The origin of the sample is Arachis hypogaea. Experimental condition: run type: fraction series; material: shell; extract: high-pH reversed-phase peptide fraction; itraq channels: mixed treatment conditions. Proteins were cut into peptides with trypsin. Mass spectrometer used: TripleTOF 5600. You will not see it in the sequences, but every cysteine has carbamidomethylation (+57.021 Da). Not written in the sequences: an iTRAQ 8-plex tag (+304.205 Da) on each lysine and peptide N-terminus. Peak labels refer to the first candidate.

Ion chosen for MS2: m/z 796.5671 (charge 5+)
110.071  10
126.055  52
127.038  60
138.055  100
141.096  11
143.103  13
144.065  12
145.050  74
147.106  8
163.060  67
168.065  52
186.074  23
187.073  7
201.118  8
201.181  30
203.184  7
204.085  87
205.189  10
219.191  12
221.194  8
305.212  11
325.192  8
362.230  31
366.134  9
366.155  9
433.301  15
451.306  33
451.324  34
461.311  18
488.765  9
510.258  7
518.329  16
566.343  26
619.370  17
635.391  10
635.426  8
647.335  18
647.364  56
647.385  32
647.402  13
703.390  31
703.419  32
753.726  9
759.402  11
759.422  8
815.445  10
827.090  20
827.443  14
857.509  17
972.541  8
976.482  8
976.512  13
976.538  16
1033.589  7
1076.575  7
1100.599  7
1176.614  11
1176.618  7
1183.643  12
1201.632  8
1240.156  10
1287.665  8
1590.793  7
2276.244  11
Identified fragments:
451.32  y1+ +K
566.34  y2+ +D
703.39  y3+ +H
976.51  y5+ +CI
488.77  y5++
1176.62  y7+ +TV
815.45  y11++
362.23  b1+ +G
461.31  b2+ +V
518.33  b3+ +G
647.36  b4+ +E
857.51  b6+ +PL
1100.60  b8+ +NE
1201.63  b9+ +T
1287.67  y8-H2O+
1183.64  b9-H2O+
433.30  a2+
619.37  a4+
138.06  ox HexNAc fragment
144.07  ox HexNAc fragment
168.07  ox HexNAc-2H2O
186.07  ox HexNAc-H2O
204.09  ox HexNAc
366.13  ox HexHexNAc
759.40  Y0+++
827.09  Y1+++
1240.16  Y1++
2276.24  Y0+
187.07  internal GE
110.07  immonium H
305.21  cleaved tag
First choice: GVGEPLN[+1702.5813]ETVCIHDK
Probability: 90%
Competing matches: none found
Mods: an N-glycan of composition HexNAc2Hex8 on N7 | Calculated mass: 3977.7905 Da | Bond coverage: 11 of 14 | Precursor neutral mass: 3977.799 Da